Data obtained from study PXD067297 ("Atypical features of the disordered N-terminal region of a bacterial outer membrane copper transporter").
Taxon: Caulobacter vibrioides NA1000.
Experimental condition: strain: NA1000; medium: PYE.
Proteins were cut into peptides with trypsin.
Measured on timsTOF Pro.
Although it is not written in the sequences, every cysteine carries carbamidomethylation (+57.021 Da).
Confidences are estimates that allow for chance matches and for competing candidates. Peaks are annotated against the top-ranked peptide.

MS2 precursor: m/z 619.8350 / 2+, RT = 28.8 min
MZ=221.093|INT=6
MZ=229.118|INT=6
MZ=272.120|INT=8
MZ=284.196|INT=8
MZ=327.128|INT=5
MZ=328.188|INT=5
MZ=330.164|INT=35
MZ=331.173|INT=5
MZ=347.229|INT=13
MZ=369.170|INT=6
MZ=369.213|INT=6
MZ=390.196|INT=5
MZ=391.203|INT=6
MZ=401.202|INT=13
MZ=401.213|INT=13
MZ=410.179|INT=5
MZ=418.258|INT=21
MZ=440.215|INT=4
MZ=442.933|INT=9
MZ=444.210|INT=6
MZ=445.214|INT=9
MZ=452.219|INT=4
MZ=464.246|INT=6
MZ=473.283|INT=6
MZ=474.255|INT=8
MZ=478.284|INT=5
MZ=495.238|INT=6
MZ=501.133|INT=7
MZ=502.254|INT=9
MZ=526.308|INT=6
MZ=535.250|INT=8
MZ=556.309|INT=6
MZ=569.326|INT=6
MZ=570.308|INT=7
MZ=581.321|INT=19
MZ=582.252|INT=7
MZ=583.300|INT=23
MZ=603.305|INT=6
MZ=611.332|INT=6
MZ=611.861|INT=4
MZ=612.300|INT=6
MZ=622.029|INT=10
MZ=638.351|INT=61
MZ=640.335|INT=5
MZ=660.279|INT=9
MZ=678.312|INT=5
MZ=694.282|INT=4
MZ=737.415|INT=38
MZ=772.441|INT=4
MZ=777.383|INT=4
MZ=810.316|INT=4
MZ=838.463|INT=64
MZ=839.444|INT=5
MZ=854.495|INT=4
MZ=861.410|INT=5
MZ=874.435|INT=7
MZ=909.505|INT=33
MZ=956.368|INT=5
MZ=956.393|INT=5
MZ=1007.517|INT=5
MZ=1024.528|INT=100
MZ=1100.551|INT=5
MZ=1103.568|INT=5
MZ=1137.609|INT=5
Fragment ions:
int GY 221.093
int LD 229.118
b3 330.164
y3 347.229
y7++ 369.213
b4 401.202
y4 418.258
a5 474.255
b5 502.254
y5 581.321
b6-H2O 583.300
p-NH3++ 611.332
y6 638.351
b7-H2O 640.335
y7 737.415
y8 838.463
b9-H2O 874.435
y9 909.505
y10-NH3 1007.517
y10 1024.528
y11 1137.609
Hits:
#1 TLDATVGYAVTK 0.99
Modified residues: none
Chemical formula: C55H91N13O19
Calculated monoisotopic mass: 1237.6554 Da
Mass error: +0.0 ppm
Bonds covered: 9 of 11
Neutral mass: 1237.655 Da